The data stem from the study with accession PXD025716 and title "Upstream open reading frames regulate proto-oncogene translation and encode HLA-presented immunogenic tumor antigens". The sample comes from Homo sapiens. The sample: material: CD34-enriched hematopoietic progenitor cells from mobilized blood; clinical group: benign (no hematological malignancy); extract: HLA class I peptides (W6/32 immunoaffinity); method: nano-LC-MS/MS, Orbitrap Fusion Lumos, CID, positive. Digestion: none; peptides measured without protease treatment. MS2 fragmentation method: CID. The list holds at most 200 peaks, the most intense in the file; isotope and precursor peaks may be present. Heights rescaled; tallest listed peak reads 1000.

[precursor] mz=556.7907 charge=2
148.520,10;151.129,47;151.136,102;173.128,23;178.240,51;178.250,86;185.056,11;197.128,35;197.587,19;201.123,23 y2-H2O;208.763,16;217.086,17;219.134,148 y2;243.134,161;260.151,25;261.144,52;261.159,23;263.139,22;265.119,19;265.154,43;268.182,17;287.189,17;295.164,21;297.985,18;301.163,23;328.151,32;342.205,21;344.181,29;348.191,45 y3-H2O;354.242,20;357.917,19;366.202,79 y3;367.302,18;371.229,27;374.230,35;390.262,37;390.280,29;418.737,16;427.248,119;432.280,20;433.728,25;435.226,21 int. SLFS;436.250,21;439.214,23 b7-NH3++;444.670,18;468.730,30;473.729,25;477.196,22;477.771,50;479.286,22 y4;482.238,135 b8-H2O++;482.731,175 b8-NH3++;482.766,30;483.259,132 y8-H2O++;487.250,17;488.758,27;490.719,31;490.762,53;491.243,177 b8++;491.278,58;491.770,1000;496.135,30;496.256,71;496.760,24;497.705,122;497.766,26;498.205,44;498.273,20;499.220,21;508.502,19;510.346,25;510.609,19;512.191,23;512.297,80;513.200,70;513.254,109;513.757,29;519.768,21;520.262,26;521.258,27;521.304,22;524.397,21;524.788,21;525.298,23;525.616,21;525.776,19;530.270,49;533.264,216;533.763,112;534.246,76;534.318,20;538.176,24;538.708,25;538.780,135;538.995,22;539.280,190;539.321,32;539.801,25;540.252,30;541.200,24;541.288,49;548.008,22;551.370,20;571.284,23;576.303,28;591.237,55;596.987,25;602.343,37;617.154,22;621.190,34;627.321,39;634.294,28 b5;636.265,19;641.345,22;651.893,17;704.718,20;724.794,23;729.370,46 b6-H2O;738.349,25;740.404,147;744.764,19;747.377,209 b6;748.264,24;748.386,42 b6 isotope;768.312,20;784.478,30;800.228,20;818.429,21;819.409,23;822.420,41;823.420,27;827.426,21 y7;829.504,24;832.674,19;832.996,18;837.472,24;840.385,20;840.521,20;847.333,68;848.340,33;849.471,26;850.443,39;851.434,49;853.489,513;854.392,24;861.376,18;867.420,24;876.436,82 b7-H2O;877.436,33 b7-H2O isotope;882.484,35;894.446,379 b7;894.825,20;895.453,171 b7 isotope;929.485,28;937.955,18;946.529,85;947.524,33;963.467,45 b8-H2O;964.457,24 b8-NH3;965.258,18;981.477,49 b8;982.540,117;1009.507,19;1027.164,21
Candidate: ERFNSLFSL
P(correct): 0.99
Modifications: none | Elemental formula: C51H77N13O15 | Monoisotopic mass: 1111.5662 Da | Precursor mass error: +0.6 ppm | Matched intensity: 24% | Measured neutral mass: 1111.567 Da